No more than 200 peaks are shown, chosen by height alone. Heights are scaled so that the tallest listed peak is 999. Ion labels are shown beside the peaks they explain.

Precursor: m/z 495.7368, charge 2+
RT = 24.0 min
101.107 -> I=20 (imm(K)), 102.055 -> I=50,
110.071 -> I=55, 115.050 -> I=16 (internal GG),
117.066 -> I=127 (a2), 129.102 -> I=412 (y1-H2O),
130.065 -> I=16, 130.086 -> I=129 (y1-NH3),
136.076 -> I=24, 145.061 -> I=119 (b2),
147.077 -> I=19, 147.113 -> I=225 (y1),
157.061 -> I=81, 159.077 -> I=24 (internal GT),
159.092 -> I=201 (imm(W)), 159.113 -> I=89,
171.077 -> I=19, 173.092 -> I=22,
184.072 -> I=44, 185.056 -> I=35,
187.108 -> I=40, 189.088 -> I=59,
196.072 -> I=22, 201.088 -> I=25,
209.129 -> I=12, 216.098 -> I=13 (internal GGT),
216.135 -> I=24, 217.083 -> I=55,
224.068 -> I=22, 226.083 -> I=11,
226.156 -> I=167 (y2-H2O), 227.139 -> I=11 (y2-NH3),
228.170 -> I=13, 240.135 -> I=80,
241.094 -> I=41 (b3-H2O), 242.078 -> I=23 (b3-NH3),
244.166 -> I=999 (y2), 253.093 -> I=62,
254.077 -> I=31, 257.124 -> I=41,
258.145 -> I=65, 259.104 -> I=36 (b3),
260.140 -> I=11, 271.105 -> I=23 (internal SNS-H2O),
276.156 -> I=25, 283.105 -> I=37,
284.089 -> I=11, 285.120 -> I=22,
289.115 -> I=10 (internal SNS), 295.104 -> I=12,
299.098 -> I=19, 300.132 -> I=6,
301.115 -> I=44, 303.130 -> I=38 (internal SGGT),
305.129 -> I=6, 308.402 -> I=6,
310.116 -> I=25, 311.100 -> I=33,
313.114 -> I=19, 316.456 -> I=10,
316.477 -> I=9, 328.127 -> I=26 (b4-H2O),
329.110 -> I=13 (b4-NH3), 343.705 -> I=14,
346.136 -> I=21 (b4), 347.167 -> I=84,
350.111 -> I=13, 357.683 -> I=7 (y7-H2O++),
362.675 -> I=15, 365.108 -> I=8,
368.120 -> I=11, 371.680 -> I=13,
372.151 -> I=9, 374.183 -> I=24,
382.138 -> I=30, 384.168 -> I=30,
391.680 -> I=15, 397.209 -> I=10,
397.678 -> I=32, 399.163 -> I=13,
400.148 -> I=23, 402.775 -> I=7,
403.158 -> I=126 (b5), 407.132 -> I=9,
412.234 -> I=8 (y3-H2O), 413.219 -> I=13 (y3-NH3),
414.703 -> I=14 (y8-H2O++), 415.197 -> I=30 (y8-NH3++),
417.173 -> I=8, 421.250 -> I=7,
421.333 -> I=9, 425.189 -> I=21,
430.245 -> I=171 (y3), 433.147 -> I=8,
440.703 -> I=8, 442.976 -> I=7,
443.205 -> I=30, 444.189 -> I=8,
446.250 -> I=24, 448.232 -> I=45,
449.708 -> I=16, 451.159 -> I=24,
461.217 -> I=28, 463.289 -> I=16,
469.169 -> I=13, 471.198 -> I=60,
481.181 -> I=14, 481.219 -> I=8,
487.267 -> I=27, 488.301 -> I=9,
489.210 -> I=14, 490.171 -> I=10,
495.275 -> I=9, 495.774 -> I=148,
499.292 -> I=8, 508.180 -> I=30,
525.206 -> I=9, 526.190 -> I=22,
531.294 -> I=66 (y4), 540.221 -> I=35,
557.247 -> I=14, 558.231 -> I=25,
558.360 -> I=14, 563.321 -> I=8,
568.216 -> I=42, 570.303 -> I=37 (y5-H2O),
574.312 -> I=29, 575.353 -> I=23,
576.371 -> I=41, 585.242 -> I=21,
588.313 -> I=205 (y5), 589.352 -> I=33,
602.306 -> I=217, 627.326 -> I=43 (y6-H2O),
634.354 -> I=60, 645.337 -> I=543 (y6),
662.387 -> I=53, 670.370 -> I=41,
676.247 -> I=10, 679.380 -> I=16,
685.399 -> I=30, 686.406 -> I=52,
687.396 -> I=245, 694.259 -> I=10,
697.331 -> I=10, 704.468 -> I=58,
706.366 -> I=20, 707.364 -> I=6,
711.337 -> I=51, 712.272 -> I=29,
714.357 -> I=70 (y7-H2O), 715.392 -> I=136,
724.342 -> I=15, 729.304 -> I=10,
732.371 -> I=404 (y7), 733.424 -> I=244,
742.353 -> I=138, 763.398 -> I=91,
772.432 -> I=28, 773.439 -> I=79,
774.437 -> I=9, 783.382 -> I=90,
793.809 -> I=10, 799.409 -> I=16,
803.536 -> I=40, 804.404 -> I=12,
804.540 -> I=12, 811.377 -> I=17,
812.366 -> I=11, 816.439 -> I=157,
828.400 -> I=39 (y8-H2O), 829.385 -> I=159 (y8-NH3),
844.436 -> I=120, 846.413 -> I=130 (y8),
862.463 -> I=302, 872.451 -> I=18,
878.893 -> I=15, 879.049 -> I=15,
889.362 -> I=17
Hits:
- GSNSGGTWPK	99%
Mods: none
Molecular formula: C42H63N13O15
Monoisotopic mass: 989.4567 Da
Precursor mass error: +2.4 ppm
Species: Homo sapiens
Observed mass: 989.459 Da
Probably co-isolated: RAYGPGLEK (2+), giving 276.156: y2, 448.232: b4, 602.306: b6, 715.392: b7, 763.398: y7, 844.436: b8

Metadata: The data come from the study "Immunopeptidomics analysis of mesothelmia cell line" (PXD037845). Organism(s): Homo sapiens. No protease step here; the peptides were measured undigested. Measured on Orbitrap Fusion.